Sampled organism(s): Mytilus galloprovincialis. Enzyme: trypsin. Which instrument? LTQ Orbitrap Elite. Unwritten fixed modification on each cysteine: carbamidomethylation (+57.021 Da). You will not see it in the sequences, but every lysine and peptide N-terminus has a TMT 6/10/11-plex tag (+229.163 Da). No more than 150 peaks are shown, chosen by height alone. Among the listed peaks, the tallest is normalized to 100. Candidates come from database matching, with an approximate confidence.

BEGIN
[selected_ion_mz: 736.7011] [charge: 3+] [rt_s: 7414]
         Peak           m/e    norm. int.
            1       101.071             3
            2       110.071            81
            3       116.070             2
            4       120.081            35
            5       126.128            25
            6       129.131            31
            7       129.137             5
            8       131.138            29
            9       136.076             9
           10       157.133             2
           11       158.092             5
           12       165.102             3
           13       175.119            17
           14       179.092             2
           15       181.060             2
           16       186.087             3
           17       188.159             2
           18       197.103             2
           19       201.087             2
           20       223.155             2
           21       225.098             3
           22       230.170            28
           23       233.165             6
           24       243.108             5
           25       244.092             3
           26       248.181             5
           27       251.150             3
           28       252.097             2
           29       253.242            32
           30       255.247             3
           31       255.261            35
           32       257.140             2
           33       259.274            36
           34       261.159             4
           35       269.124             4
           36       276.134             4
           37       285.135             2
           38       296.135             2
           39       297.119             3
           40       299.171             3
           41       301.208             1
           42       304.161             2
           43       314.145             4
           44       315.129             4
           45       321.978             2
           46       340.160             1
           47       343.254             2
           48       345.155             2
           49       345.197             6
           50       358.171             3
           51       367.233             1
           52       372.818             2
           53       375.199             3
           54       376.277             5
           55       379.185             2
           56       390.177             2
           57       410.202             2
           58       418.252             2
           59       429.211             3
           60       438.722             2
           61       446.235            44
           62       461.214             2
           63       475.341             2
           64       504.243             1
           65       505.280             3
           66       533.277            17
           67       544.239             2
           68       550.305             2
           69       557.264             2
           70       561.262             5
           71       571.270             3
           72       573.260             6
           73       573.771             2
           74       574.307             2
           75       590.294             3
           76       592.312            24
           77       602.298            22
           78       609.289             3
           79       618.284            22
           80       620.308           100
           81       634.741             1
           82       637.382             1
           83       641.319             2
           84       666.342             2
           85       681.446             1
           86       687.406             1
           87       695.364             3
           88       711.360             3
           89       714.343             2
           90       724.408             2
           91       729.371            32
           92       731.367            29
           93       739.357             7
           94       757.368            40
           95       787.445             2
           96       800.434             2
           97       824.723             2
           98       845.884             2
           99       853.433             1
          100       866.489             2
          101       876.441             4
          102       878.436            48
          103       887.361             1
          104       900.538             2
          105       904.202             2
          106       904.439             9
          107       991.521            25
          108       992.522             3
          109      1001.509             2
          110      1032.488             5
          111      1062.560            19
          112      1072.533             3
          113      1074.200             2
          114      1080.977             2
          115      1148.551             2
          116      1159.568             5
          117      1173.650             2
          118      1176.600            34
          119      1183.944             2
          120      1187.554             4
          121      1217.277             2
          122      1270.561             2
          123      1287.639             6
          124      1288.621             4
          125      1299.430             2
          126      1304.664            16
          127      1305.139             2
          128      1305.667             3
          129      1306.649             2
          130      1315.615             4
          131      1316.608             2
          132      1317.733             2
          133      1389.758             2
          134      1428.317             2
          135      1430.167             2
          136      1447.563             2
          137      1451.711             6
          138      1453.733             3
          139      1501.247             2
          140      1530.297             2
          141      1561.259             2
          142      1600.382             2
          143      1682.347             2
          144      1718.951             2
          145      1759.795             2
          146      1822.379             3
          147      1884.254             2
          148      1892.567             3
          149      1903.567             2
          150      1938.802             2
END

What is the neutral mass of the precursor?
2207.081 Da, which is the difference m/z − 1.00728 multiplied by 3.

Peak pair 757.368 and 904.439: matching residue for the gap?
Gap: 147.071 | Match: phenylalanine (F) | Residue mass: 147.068

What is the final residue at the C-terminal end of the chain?
Arginine [R].

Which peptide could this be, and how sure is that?
1. DTSSHFQNALFLGDAAER (99%)

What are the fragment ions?
101.07 -> Q immonium, 110.07 -> H immonium, 120.08 -> F immonium, 126.13 -> reporter ion, 129.13 -> reporter ion, 129.14 -> reporter ion, 131.14 -> reporter ion, 158.09 -> y1-NH3, 175.12 -> y1, 186.09 -> internal NA, 197.10 -> internal SH-CO, 201.09 -> internal AE, 225.10 -> internal SH, 230.17 -> intact tag, 233.17 -> internal LF-CO, 243.11 -> internal QN, 244.09 -> internal GDA, 257.14 -> internal HF-CO, 261.16 -> internal LF, 276.13 -> internal FQ, 285.14 -> internal HF, 299.17 -> internal NAL, 304.16 -> y2, 314.15 -> internal QNA, 315.13 -> internal GDAA, 345.20 -> b1, 358.17 -> y3-NH3, 375.20 -> y3, 379.19 -> b5++, 390.18 -> internal FQN, 418.25 -> a2, 429.21 -> y4-NH3, 446.24 -> y4, 461.21 -> internal FQNA, 505.28 -> a3, 533.28 -> b3, 544.24 -> y5-NH3, 561.26 -> y5, 573.77 -> b8++, 592.31 -> a4, 602.30 -> b4-H2O, 609.29 -> b9++, 618.28 -> y6, 620.31 -> b4, 714.34 -> y7-NH3, 729.37 -> a5, 731.37 -> y7, 757.37 -> b5, 876.44 -> a6, 878.44 -> y8, 904.44 -> b6, 991.52 -> y9, 992.52 -> y9 isotope, 1032.49 -> b7, 1062.56 -> y10, 1159.57 -> y11-NH3, 1176.60 -> y11, 1287.64 -> y12-NH3, 1304.66 -> y12, 1305.67 -> y12 isotope

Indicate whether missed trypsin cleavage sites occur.
None.

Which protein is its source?
Coatomer subunit alpha (MGAL_10B085042, A0A8B6EAM9), residues 730 to 747.

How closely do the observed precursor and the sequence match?
Taking 736.7009 as the calculated m/z, the error equals +0.2 ppm.

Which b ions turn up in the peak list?
b1, b3, b4, b5, b6, b7, b8 and b9.